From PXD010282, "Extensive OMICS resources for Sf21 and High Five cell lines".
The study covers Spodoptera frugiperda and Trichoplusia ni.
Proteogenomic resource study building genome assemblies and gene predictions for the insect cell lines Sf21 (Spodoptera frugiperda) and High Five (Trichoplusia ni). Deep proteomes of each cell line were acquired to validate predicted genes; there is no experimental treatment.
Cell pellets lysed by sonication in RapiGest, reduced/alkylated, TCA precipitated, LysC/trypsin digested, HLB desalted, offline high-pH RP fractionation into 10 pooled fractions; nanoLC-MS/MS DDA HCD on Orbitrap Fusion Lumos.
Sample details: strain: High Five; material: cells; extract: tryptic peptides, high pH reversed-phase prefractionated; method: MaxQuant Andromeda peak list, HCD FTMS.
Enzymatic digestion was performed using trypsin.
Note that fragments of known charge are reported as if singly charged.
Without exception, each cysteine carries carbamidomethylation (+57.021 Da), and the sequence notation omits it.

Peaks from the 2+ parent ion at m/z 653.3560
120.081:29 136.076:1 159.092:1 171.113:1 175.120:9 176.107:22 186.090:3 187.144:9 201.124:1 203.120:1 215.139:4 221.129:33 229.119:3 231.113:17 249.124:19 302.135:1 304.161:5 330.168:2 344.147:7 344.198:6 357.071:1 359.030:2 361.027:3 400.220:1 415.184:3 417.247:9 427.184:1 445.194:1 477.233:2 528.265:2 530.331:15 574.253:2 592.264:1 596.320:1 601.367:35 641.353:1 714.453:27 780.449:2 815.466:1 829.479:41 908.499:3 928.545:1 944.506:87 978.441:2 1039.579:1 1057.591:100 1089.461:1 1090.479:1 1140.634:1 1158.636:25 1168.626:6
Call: FTLDDLALLER
Chance of being right: 0.99
PTMs: none
Elemental formula: C59H96N14O19
Calculated mass: 1304.6976 Da
Bonds covered: 10 of 10
Species: Trichoplusia ni
Observed mass: 1304.697 Da
Residues the ladder does not order: none
Annotation: 175.120 is y(1), 304.161 is y(2), 417.247 is y(3), 530.331 is y(4), 601.367 is y(5), 714.453 is y(6), 829.479 is y(7), 944.506 is y(8), 1057.591 is y(9), 1158.636 is y(10), 249.124 is b(2), 477.233 is b(4), 592.264 is b(5), 400.220 is y(3)-NH3, 1039.579 is y(9)-H2O, 1140.634 is y(10)-H2O, 231.113 is b(2)-H2O, 344.198 is b(3)-H2O, 574.253 is b(5)-H2O, 221.129 is a(2), 187.144 is int(TL-CO), 201.124 is int(LD-CO), 215.139 is int(TL), 229.119 is int(LD), 330.168 is int(TLD), 344.147 is int(LDD), 415.184 is int(DDLA), 445.194 is int(TLDD), 120.081 is F immonium